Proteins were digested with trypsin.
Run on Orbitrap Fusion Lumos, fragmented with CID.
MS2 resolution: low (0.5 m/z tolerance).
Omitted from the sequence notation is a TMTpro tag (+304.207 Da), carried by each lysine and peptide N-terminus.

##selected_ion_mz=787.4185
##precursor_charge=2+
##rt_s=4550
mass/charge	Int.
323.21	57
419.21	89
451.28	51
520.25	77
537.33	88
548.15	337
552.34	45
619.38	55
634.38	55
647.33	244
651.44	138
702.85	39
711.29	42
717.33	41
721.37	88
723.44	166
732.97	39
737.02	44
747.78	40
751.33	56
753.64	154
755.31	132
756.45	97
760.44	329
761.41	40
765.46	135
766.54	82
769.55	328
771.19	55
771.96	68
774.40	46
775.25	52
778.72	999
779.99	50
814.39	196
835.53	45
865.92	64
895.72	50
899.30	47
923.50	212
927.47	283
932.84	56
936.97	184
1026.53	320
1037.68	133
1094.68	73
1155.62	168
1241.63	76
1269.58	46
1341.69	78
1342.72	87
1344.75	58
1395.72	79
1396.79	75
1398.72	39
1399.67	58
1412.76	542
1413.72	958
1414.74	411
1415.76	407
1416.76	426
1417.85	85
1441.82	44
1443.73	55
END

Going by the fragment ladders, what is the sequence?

Charge 2+ and m/z 787.4185 put the neutral mass of the precursor at 1572.822 Da.

y series, reading in from the C-terminus, initial value water plus a proton (19.018):
y 537.33: +518.31 = a stretch that the mass alone does not identify
y 651.44: +114.11 = N
y 814.39: +162.95 = Y
y 927.47: +113.08 = L/I
y 1026.53: +99.06 = V
y 1155.62: +129.09 = E
Difference between MH+ and the last y ion: 418.21 = N with the terminal +304.21

In the b series, reading runs from the N-terminus and begins at a proton (1.007):
b1 419.21: +418.20 = N with the terminal +304.21
b2 548.15: +128.94 = E
b3 647.33: +99.18 = V
b4 760.44: +113.11 = L/I
b5 923.50: +163.06 = Y
b6 1037.68: +114.18 = N
b7 1094.68: +57.00 = G
b8 1241.63: +146.95 = F
b9 1342.72: +101.09 = T
b10 1399.67: +56.95 = G
End of the b ladder to MH+ - H2O: 156.15 = R

The matched peptide reads NEVLYNGFTGR and has a calculated mass of 1572.822 Da. Telling L from I takes more than these masses.

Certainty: 0.99
Marked peaks:
537.33	y(5)
651.44	y(6)
814.39	y(7)
927.47	y(8)
1026.53	y(9)
1155.62	y(10)
419.21	b(1)
548.15	b(2)
647.33	b(3)
760.44	b(4)
923.50	b(5)
1037.68	b(6)
1094.68	b(7)
1241.63	b(8)
1342.72	b(9)
1399.67	b(10)
634.38	y(6)-NH3
619.38	a(3)
778.72	prec-H2O 2+
761.41	b(4) M+1